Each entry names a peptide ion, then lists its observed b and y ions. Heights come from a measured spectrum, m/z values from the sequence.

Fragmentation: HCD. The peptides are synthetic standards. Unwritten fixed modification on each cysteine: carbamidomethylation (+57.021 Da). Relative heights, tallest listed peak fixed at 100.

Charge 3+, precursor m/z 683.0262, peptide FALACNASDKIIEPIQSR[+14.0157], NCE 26
189.135 | 2 "y1"
219.113 | 45 "b2"
276.167 | 3 "y2"
307.685 | 23 "y5++"
332.197 | 20 "b3"
403.234 | 7 "b4"
404.225 | 6 "y3"
428.748 | 2 "y7++"
539.753 | 8 "b10++"
563.265 | 2 "b5"
596.295 | 10 "b11++"
614.362 | 69 "y5"
650.367 | 7 "y11++"
652.837 | 6 "b12++"
685.886 | 12 "y12++"
717.358 | 5 "b13++"
742.907 | 26 "y13++"
743.405 | 51 "y6"
748.345 | 3 "b7"
822.922 | 71 "y14++"
856.489 | 29 "y7"
858.441 | 100 "y15++"
914.983 | 91 "y16++"
969.573 | 6 "y8"
1078.499 | 9 "b10"
1191.583 | 13 "b11"
1304.667 | 3 "b12"

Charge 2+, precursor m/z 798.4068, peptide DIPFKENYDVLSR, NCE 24
229.118 | 2 "b2"
326.171 | 2 "b3"
474.303 | 4 "y4"
562.291 | 4 "y9++"
635.825 | 2 "y10++"
684.351 | 100 "y11++"
740.893 | 14 "y12++"
866.437 | 3 "y7"
995.479 | 6 "y8"
1123.574 | 2 "y9"
1270.643 | 2 "y10"
1367.695 | 3 "y11"

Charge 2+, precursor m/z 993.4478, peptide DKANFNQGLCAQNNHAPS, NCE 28
203.103 | 8 "y2"
244.129 | 4 "b2"
274.140 | 5 "y3"
315.166 | 5 "b3"
411.199 | 7 "y4"
429.209 | 5 "b4"
525.242 | 3 "y5"
576.278 | 7 "b5"
639.284 | 6 "y6"
690.321 | 5 "b6"
767.343 | 4 "y7"
788.352 | 3 "b14++"
818.379 | 7 "b7"
836.368 | 1 "y15++"
838.380 | 7 "y8"
856.882 | 53 "b15++"
871.887 | 3 "y16++"
892.400 | 100 "b16++"
935.934 | 9 "y17++"
940.926 | 4 "b17++"
988.485 | 7 "b9"
998.411 | 12 "y9"
1111.495 | 2 "y10"
1148.515 | 3 "b10"
1168.516 | 13 "y11"
1219.552 | 3 "b11"
1296.575 | 2 "y12"
1347.611 | 2 "b12"
1410.618 | 4 "y13"
1557.686 | 1 "y14"

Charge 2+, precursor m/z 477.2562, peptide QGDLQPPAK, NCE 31
147.113 | 6 "y1"
186.087 | 2 "b2"
218.150 | 3 "y2"
301.114 | 2 "b3"
315.203 | 17 "y3"
412.255 | 100 "y4"
414.198 | 5 "b4"
540.314 | 6 "y5"
653.398 | 4 "y6"
768.425 | 6 "y7"
825.446 | 6 "y8"

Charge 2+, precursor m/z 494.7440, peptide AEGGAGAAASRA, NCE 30
201.087 | 46 "b2"
246.156 | 3 "y2"
258.108 | 9 "b3"
315.130 | 8 "b4"
333.188 | 9 "y3"
337.683 | 3 "y8++"
386.167 | 6 "b5"
394.704 | 3 "y10++"
404.225 | 22 "y4"
443.188 | 2 "b6"
459.225 | 2 "y11++"
475.262 | 46 "y5"
546.299 | 19 "y6"
603.321 | 90 "y7"
674.358 | 23 "y8"
731.379 | 30 "y9"
788.401 | 100 "y10"
899.433 | 4 "b11"

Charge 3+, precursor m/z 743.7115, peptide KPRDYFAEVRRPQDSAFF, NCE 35
166.086 | 91 "y1"
226.155 | 5 "b2"
313.155 | 34 "y2"
382.256 | 7 "b3"
404.211 | 6 "b6++"
439.730 | 6 "b7++"
471.224 | 2 "y4"
497.283 | 13 "b4"
504.251 | 6 "b8++"
553.785 | 5 "b9++"
611.820 | 100 "y10++"
631.836 | 11 "b10++"
660.346 | 2 "b5"
676.341 | 2 "y11++"
709.886 | 7 "b11++"
807.415 | 11 "b6"
811.362 | 4 "y7"
822.442 | 5 "b13++"
866.926 | 16 "y14++"
878.452 | 5 "b7"
879.955 | 2 "b14++"
924.439 | 11 "y15++"
967.463 | 2 "y8"
1007.495 | 29 "b8"

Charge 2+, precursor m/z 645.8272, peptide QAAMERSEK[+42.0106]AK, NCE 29
147.113 | 100 "y1"
200.103 | 59 "b2"
218.150 | 67 "y2"
271.140 | 46 "b3"
388.255 | 51 "y3"
537.256 | 22 "b9++"
546.279 | 21 "y9++"
572.774 | 45 "b10++"
581.798 | 36 "y10++"
760.431 | 23 "y6"
889.474 | 13 "y7"
903.399 | 96 "b8"
1020.514 | 19 "y8"
1073.504 | 78 "b9"
1091.551 | 93 "y9"
1144.542 | 87 "b10"
1162.589 | 16 "y10"

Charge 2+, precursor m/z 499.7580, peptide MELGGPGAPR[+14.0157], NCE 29
189.135 | 4 "y1"
256.153 | 16 "y5++"
261.090 | 83 "b2"
284.664 | 13 "y6++"
286.187 | 14 "y2"
357.224 | 1 "y3"
369.716 | 11 "y8++"
374.174 | 9 "b3"
414.246 | 6 "y4"
431.196 | 1 "b4"
488.217 | 1 "b5"
511.299 | 39 "y5"
568.320 | 27 "y6"
625.342 | 100 "y7"
738.426 | 88 "y8"
867.468 | 12 "y9"

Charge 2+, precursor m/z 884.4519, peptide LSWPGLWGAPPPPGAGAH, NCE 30
156.077 | 6 "y1"
284.135 | 2 "y3"
400.706 | 3 "y9++"
509.247 | 4 "y6"
541.277 | 1 "b5"
606.299 | 22 "y7"
654.361 | 4 "b6"
691.354 | 20 "y15++"
703.352 | 20 "y8"
784.394 | 8 "y16++"
800.405 | 100 "y9"
840.440 | 2 "b7"
871.442 | 6 "y10"
897.462 | 1 "b8"
928.464 | 20 "y11"
968.499 | 3 "b9"
1114.543 | 13 "y12"
1227.627 | 2 "y13"
1284.648 | 2 "y14"
1381.701 | 4 "y15"

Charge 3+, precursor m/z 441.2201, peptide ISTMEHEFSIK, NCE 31
147.113 | 67 "y1"
201.123 | 17 "b2"
260.197 | 13 "y2"
347.229 | 16 "y3"
380.703 | 30 "y6++"
445.224 | 14 "y7++"
494.297 | 30 "y4"
510.745 | 50 "y8++"
561.268 | 49 "y9++"
604.784 | 100 "y10++"
623.340 | 34 "y5"
760.399 | 67 "y6"
889.441 | 55 "y7"
1020.482 | 37 "y8"
1062.456 | 6 "b9"

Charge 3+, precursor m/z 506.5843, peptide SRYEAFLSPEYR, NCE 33
175.119 | 13 "y1"
244.140 | 3 "b2"
282.642 | 56 "y4++"
304.145 | 1 "b5++"
326.158 | 10 "y5++"
338.182 | 42 "y2"
377.680 | 3 "b6++"
407.204 | 3 "b3"
434.222 | 1 "b7++"
467.225 | 21 "y3"
477.738 | 3 "b8++"
536.246 | 22 "b4"
564.278 | 100 "y4"
607.283 | 59 "b5"
651.310 | 78 "y5"
754.352 | 96 "b6"
764.394 | 22 "y6"
867.436 | 22 "b7"
911.462 | 2 "y7"
954.468 | 6 "b8"

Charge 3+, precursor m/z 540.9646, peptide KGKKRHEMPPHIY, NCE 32
182.081 | 6 "y1"
295.165 | 20 "y2"
432.224 | 2 "y3"
432.762 | 3 "b7++"
498.282 | 7 "b8++"
529.277 | 2 "y4"
546.808 | 9 "b9++"
595.335 | 26 "b10++"
626.330 | 6 "y5"
654.338 | 2 "y10++"
663.864 | 100 "b11++"
718.385 | 2 "y11++"
720.406 | 3 "b12++"
746.896 | 14 "y12++"
995.557 | 2 "b8"

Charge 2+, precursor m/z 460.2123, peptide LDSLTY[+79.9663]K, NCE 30
147.113 | 6 "y1"
229.118 | 44 "b2"
316.150 | 11 "b3"
390.142 | 39 "y2"
491.190 | 78 "y3"
604.274 | 21 "y4"
691.306 | 100 "y5"
806.333 | 62 "y6"

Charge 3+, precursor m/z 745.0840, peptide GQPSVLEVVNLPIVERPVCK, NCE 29
147.113 | 1 "y1"
186.087 | 60 "b2"
307.143 | 3 "y2"
469.241 | 2 "b5"
503.265 | 8 "y4"
549.310 | 34 "y9++"
582.325 | 2 "b6"
605.852 | 6 "y10++"
659.366 | 7 "y5"
662.874 | 15 "y11++"
712.408 | 38 "y12++"
761.942 | 35 "y13++"
788.408 | 8 "y6"
826.464 | 57 "y14++"
883.006 | 65 "y15++"
887.477 | 15 "y7"
932.540 | 20 "y16++"
976.056 | 24 "y17++"
1000.561 | 5 "y8"
1024.582 | 98 "y18++"
1097.614 | 100 "y9"
1210.698 | 13 "y10"
1324.741 | 20 "y11"
1423.809 | 11 "y12"